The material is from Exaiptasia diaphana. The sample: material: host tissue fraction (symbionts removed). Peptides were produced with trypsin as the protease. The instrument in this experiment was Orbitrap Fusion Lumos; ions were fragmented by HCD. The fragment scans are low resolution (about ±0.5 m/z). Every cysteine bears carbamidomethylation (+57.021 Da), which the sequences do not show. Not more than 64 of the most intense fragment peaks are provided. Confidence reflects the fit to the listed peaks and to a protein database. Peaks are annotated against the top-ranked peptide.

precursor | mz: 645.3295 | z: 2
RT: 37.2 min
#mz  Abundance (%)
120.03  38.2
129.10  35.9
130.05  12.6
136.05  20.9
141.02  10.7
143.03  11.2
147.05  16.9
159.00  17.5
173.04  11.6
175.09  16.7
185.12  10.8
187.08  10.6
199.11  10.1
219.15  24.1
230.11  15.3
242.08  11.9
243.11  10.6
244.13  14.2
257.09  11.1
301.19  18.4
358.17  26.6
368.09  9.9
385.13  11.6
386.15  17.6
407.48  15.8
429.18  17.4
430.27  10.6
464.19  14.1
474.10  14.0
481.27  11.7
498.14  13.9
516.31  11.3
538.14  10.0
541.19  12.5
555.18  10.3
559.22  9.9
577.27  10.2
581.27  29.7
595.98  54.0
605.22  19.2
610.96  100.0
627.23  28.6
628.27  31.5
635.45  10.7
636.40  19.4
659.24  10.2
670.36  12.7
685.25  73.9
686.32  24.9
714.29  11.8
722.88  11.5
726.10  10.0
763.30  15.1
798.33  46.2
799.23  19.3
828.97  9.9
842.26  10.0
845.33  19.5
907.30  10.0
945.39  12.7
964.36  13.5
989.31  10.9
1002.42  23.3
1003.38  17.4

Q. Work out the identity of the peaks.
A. y_1+ 147.05, y_3+ 301.19, y_4+ 358.17, y_5+ 429.18, y_7+ 628.27, y_8+ 685.25, y_9+ 798.33, y_10+ 945.39, y_11+ 1002.42, b_2+ 159.00, b_6+ 605.22, b_11+ 989.31, y_1-H2O+ 129.10, y_2-NH3+ 187.08, b_2-H2O+ 141.02, b_5-H2O+ 474.10, a_5+ 464.19, a_6+ 577.27, prec-H2O++ 636.40, F immonium 120.03, y_8+ iso1 686.32, y_9+ iso1 799.23, y_11+ iso1 1003.38

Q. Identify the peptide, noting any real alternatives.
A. ASEGFIGAQAGPGK
Assignment confidence: very high, 99%

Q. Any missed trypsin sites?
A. There are none.

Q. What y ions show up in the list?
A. y1, y3, y4, y5, y7, y8, y9, y10 and y11.

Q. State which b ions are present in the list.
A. b2, b6 and b11.

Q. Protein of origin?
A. Calponin-homology (CH) domain-containing protein (A0A913YDV9), residues 160 to 173 (not unique: other genes encoding it, 1).